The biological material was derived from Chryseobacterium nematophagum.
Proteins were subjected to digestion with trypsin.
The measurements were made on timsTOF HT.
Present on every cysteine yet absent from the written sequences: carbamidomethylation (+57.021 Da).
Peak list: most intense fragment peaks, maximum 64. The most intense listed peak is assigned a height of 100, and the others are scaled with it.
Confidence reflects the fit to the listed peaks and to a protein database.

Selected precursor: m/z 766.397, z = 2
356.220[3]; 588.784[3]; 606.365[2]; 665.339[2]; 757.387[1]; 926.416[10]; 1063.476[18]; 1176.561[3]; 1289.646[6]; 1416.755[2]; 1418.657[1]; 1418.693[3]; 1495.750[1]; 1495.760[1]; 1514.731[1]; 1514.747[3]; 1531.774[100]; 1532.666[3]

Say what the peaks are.
y6 at 665.339, y8 +CT at 926.416, y9 +H at 1063.476, y10 +I at 1176.561, y10^2 at 588.784, y11 +I at 1289.646, y12 +E at 1418.693, b3 +IEI at 356.220, b5 +IH at 606.365, precursor-H2O^2 at 757.387, precursor at 1531.774

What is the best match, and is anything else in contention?
1) IEIIHCTGNFTAR 0.99

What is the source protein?
Protein glutaminase domain-containing protein (D1632_06030, A0A3M7LAZ4), residues 219 to 231.